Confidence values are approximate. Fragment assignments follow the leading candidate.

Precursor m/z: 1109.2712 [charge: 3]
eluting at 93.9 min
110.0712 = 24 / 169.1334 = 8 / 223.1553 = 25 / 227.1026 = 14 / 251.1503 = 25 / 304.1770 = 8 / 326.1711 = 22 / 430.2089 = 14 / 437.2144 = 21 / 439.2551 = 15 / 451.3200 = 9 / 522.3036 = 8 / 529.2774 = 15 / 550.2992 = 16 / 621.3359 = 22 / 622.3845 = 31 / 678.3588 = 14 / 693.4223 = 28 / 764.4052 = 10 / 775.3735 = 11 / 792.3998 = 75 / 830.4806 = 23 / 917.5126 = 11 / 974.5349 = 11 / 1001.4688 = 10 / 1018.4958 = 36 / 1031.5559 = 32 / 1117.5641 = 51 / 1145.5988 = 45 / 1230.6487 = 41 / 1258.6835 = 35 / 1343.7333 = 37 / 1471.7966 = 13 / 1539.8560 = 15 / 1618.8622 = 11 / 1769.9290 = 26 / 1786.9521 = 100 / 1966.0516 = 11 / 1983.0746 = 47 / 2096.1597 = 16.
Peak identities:
451.3200 → y1+
622.3845 → y3+
693.4223 → y4+
830.4806 → y5+
917.5126 → y6+
974.5349 → y7+
1031.5559 → y8+
1145.5988 → y9+
1258.6835 → y10+
1471.7966 → y12+
1618.8622 → y13+
1786.9521 → y15+
1983.0746 → y17+
2096.1597 → y18+
251.1503 → b2+
437.2144 → b4+
550.2992 → b5+
621.3359 → b6+
678.3588 → b7+
792.3998 → b8+
1018.4958 → b10+
1117.5641 → b11+
1230.6487 → b12+
1343.7333 → b13+
1539.8560 → b15+
1769.9290 → y15-NH3+
1966.0516 → y17-NH3+
304.1770 → b3-H2O+
775.3735 → b8-NH3+
1001.4688 → b10-NH3+
223.1553 → a2+
522.3036 → a5+
764.4052 → a8+
227.1026 → int PE
326.1711 → int PEV
430.2089 → int PAFN
439.2551 → int PEVI
529.2774 → int PAFNV
110.0712 → imm(H)
Possible identities:
* HIADLAGNPEVILPVPAFNVINGGSHAGNK[+304.2071]	very strong, 99%
Chemical formula: C143[13C]7H238N40[15N]2O43; Precursor mass error: +0.4 ppm; Explained intensity: 99%; Bond coverage: 22 of 29; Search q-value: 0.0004; Neutral mass: 3324.792 Da

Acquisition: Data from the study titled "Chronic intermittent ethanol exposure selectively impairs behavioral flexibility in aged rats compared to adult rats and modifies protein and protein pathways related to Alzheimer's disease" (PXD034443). The sample derives from Rattus norvegicus. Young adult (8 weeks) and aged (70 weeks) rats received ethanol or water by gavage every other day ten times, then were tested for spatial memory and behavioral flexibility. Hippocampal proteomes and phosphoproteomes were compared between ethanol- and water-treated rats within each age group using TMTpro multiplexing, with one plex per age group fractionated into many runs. Sample details: material: hippocampus; time: young adult (8 weeks old at start); tmt mix: ethanol gavage and water gavage rats; fraction: 6. Cleavage enzyme: trypsin. Run on Q Exactive HF.